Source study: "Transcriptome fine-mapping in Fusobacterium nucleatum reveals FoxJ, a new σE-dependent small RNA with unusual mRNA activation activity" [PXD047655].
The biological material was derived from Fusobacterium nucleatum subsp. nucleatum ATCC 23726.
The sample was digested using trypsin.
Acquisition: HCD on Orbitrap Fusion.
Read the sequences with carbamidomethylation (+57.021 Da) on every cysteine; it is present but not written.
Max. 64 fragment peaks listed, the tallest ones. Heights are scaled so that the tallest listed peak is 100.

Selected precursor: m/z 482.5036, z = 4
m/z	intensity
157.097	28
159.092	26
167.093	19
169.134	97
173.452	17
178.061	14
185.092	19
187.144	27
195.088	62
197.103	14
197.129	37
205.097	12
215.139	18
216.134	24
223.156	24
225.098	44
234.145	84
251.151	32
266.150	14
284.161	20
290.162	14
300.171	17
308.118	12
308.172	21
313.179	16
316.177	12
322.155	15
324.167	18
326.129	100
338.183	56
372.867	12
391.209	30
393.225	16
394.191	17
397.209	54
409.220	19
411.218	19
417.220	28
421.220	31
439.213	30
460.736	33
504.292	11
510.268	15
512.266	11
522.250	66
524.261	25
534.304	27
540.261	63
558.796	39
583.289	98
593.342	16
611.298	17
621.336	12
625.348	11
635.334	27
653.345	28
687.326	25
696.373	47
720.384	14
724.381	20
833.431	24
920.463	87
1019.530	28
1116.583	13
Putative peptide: MGHITLASPVSHIWYSK
Estimated probability: 99%
Other possibilities: none
Theoretical neutral mass: 1925.9822 Da | Matched intensity: 87% | Cleavages seen: 13 of 16 | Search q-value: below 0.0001 | From protein: DNA-directed RNA polymerase subunit beta' (rpoC, Q8RHI7) | Order taken from the database: M1-H3, S16-K17
Peak labels:
157.097	28	int. SP-CO
159.092	26	imm. W
167.093	19	int. GH-CO
169.134	97	int. PV-CO
173.452	17	unassigned
178.061	14	unassigned
185.092	19	int. SP
187.144	27	int. IT-CO
195.088	62	int. GH
197.103	14	int. SH-CO
197.129	37	int. PV
205.097	12	unassigned
215.139	18	int. IT
216.134	24	y2-H2O
223.156	24	int. HI-CO
225.098	44	int. SH
234.145	84	y2
251.151	32	int. HI
266.150	14	int. SPV-H2O
284.161	20	int. SPV
290.162	14	unassigned
300.171	17	int. IW
308.118	12	b3-H2O
308.172	21	int. GHI
313.179	16	unassigned
316.177	12	unassigned
322.155	15	unassigned
324.167	18	int. VSH
326.129	100	b3
338.183	56	int. SHI
372.867	12	y9^3+
391.209	30	unassigned
393.225	16	unassigned
394.191	17	unassigned
397.209	54	y3
409.220	19	int. GHIT
411.218	19	b12^3+
417.220	28	y6^2+
421.220	31	int. PVSH
439.213	30	b4
460.736	33	y7^2+
504.292	11	unassigned
510.268	15	y8^2+
512.266	11	a5
522.250	66	b5-H2O
524.261	25	int. SHIW
534.304	27	int. PVSHI
540.261	63	b5
558.796	39	y9^2+
583.289	98	y4
593.342	16	unassigned
611.298	17	unassigned
621.336	12	unassigned
625.348	11	a6
635.334	27	b6-H2O
653.345	28	b6
687.326	25	unassigned
696.373	47	y5
720.384	14	int. PVSHIW
724.381	20	b7
833.431	24	y6
920.463	87	y7
1019.530	28	y8
1116.583	13	y9